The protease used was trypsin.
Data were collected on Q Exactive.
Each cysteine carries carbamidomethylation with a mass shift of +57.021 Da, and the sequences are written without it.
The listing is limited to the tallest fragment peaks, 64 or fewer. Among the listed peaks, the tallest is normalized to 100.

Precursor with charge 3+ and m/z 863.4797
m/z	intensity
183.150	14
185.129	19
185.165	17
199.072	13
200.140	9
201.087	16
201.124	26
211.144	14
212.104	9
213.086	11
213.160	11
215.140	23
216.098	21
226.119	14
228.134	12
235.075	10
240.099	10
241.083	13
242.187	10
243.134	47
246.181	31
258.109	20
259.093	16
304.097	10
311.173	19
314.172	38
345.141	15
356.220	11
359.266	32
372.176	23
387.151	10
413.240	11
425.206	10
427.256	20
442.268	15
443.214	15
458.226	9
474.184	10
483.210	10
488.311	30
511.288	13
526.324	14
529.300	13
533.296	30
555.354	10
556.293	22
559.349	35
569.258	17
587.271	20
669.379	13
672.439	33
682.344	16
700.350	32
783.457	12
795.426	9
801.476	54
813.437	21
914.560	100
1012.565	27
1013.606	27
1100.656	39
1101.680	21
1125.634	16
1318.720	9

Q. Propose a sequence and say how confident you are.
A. {"LSQEELIKAIESM[+15.9949]SVLELAELVK": "confident, 99%"}

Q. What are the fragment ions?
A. 185.129 -> internal-AI, 185.165 -> internal-VL-CO, 200.140 -> internal-KA, 201.087 -> internal-AE, 201.124 -> b(2), 213.160 -> internal-VL, 215.140 -> internal-EL-CO, 216.098 -> internal-SQ, 235.075 -> internal-SM[+15.9949], 240.099 -> internal-QE-H2O, 241.083 -> internal-EE-H2O, 242.187 -> internal-IK, 243.134 -> internal-EL, 246.181 -> y(2), 258.109 -> internal-QE, 259.093 -> internal-EE, 311.173 -> b(3)-H2O, 314.172 -> internal-AIE, 345.141 -> internal-SQE, 356.220 -> internal-ELI, 359.266 -> y(3), 372.176 -> internal-EEL, 387.151 -> internal-QEE, 413.240 -> internal-AELV, 427.256 -> internal-LELA, 442.268 -> internal-KAIE, 443.214 -> internal-ELAE, 458.226 -> b(4), 474.184 -> internal-SQEE, 488.311 -> y(4), 559.349 -> y(5), 569.258 -> b(5)-H2O, 587.271 -> b(5), 672.439 -> y(6), 682.344 -> b(6)-H2O, 700.350 -> b(6), 783.457 -> y(7)-H2O, 795.426 -> b(7)-H2O, 801.476 -> y(7), 813.437 -> b(7), 914.560 -> y(8), 1012.565 -> b(9), 1100.656 -> y(10), 1125.634 -> b(10)

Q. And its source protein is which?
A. Multifunctional fusion protein (rplJL, A0A0K2G9H7), residues 186 to 208.

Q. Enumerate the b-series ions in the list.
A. b2, b4, b5, b6, b7, b9 and b10.

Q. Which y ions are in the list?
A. y2, y3, y4, y5, y6, y7, y8 and y10.